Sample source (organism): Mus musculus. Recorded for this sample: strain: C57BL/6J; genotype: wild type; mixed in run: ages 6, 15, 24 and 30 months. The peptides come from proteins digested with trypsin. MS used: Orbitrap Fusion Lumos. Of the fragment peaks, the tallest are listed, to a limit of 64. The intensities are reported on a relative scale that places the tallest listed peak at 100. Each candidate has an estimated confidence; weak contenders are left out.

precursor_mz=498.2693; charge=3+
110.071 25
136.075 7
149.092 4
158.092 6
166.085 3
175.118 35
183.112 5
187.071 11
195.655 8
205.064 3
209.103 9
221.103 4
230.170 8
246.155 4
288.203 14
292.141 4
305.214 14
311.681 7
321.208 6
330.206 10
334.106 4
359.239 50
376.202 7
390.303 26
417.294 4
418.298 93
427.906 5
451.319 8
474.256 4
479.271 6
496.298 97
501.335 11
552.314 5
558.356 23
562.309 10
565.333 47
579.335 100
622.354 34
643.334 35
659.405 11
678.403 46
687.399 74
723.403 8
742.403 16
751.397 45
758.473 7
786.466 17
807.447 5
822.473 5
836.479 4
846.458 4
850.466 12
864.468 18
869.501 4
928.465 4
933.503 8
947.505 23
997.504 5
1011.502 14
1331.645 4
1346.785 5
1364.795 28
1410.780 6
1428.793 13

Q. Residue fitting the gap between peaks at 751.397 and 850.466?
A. Difference 99.069, in line with valine (V) (residue mass 99.068).

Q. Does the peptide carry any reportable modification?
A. Yes, the peptide is modified: a TMTpro tag on the N-terminus, oxidation on M2 and oxidation on M6.

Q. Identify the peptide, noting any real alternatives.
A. (+304.21)-IM(+15.99)GEVM(+15.99)HALR
Probability correct: 99%

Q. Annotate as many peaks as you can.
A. 175.118: y1; 288.203: y2; 359.239: y3; 496.298: y4; 643.334: y5; 742.403: y6; 928.465: y8; 418.298: b1; 565.333: b2; 622.354: b3; 751.397: b4; 850.466: b5; 997.504: b6; 158.092: y1-NH3; 479.271: y4-NH3; 579.335: y5-CH4SO; 678.403: y6-CH4SO; 807.447: y7-CH4SO; 864.468: y8-CH4SO; 1011.502: y9-CH4SO; 501.335: b2-CH4SO; 558.356: b3-CH4SO; 687.399: b4-CH4SO; 786.466: b5-CH4SO; 933.503: b6-CH4SO; 390.303: a1; 723.403: a4; 822.473: a5; 187.071: GE internal; 205.064: M(+15.99)G internal; 209.103: HA internal; 334.106: M(+15.99)GE internal; 110.071: imm H; 305.214: cleaved tag

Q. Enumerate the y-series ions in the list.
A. y1, y2, y3, y4, y5, y6 and y8.

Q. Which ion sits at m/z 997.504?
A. That's b6 at m/z 997.504, in other words the first 6 residues (IMGEVM), charge 1+.

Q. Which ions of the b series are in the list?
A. b1, b2, b3, b4, b5 and b6.

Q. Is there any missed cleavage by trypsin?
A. Zero.